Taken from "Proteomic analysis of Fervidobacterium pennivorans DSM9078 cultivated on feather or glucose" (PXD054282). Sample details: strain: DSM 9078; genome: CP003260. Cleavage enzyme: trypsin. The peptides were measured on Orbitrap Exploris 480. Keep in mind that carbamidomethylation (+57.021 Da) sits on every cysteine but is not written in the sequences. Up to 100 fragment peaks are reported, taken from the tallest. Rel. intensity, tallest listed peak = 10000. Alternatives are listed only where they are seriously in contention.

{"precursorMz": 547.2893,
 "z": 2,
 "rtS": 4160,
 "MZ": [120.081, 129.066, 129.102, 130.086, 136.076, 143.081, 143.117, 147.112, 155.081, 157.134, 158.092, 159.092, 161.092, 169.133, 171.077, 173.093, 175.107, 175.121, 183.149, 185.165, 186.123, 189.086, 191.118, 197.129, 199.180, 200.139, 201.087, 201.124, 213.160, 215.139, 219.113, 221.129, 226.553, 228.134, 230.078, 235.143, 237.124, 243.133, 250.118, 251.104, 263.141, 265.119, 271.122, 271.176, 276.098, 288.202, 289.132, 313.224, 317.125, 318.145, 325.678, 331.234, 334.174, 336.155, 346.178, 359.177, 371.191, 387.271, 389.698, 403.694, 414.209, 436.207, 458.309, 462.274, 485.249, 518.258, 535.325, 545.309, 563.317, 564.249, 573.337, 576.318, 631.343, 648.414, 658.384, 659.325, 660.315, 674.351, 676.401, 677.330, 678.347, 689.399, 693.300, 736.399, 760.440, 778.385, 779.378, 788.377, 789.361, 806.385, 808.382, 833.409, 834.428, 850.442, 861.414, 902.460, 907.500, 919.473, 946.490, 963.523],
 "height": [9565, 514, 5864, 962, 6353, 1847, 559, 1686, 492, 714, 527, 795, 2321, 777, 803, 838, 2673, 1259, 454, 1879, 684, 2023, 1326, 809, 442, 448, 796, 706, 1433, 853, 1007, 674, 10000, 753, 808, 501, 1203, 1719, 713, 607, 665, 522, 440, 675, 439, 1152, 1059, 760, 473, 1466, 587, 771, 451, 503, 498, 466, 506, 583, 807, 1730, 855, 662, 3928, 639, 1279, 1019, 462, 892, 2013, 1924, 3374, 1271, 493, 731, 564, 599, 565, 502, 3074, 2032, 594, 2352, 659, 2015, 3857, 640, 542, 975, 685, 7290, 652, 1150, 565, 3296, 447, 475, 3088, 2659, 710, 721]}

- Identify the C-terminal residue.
  Glycine, i.e. G.

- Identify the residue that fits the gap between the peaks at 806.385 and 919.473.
  The spacing comes out at 113.088. That corresponds to leucine or isoleucine (L/I), residue mass 113.084.

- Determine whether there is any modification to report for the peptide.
  No reportable modification.

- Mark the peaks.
  120.081 [imm. F] | 175.107 [y2] | 271.122 [b2-H2O] | 289.132 [b2] | 371.191 [internal-GAIE] | 403.694 [b7++] | 436.207 [b3] | 564.249 [b5] | 658.384 [y7] | 659.325 [b6-H2O] | 660.315 [b6-NH3] | 778.385 [a7] | 788.377 [b7-H2O] | 789.361 [b7-NH3] | 806.385 [b7] | 902.460 [b8-NH3] | 919.473 [b8]

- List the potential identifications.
  * CKFGAIELVG, 90%
Likely also present: KAISYIINYDAVIR (3+, m/z 546.98): 200.139 [b2] | 288.202 [y2] | 313.224 [b3] | 387.271 [y3] | 458.309 [y4] | 563.317 [b5] | 573.337 [y5] | 676.401 [b6] | 736.399 [y6] | 850.442 [y7] | 963.523 [y8]